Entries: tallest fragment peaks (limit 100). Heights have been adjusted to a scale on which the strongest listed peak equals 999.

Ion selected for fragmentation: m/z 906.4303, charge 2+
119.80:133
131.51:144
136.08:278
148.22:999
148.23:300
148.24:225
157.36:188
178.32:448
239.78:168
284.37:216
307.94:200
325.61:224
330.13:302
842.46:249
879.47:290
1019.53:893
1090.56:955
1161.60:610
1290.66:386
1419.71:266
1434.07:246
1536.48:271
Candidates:
1) SAYAEEAANPQTSGFLR (probable)
Formula: C78H118N22O28; Theoretical neutral mass: 1810.8486 Da; Mass error: -1.4 ppm; Intensity explained: 42%; Bond coverage: 5 of 16; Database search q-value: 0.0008; Precursor neutral mass: 1810.846 Da; Residues the ladder does not order: S1-A4, N9-R17
Peak labels:
m/z 1019.53: y9
m/z 1090.56: y10
m/z 1161.60: y11
m/z 1290.66: y12
m/z 1419.71: y13
m/z 136.08: immonium Y

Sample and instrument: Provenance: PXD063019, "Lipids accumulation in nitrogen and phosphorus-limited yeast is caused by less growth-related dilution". The study covers Yarrowia lipolytica and Rhodotorula toruloides. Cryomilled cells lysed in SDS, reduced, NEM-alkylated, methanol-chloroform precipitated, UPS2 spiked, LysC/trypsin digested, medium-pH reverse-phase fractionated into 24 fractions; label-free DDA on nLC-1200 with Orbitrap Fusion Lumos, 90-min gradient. Recorded for this sample: strain: IFO0880; material: cells; method: label-free data-dependent acquisition, Orbitrap Fusion Lumos. The protein sample was treated with trypsin for digestion. Acquired with HCD fragmentation.